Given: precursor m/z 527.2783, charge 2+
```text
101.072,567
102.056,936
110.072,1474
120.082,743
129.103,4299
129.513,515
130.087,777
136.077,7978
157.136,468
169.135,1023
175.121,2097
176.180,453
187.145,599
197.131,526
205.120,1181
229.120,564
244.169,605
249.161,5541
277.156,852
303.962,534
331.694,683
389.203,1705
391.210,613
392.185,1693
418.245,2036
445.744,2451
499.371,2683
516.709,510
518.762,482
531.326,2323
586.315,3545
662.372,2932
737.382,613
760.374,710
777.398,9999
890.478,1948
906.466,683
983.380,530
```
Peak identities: y1 = 175.121 | y3 = 418.245 | y4 = 531.326 | y5 = 662.372 | y5++ = 331.694 | y6 = 777.398 | y6++ = 389.203 | y7 = 890.478 | y7++ = 445.744 | b2 = 277.156 | b3 = 392.185 | y6-NH3 = 760.374 | a2 = 249.161 | precursor-NH3++ = 518.762 | int(LD) = 229.120 | imm Y = 136.077
Assignment: YLDMIKDR 0.99
PTMs: none; Calculated monoisotopic mass: 1052.5325 Da; Cleavages seen: 6 of 7; Order not shown by the fragments: K6-D7

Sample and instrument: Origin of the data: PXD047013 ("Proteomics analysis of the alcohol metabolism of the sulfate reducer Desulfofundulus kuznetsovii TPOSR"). Sample organism: Desulfofundulus sp. TPOSR. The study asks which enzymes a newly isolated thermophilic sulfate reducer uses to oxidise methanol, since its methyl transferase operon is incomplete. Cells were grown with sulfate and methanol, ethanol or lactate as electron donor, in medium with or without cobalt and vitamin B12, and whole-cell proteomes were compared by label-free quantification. Recorded for this sample: strain: TPOSR (DSM 110707); genome: GCF_011393055.1; material: cells; treatment: methanol (20 mM) as electron donor; time: mid-exponential phase. The digestion used trypsin. Instrument and fragmentation method: Orbitrap Exploris 480, HCD.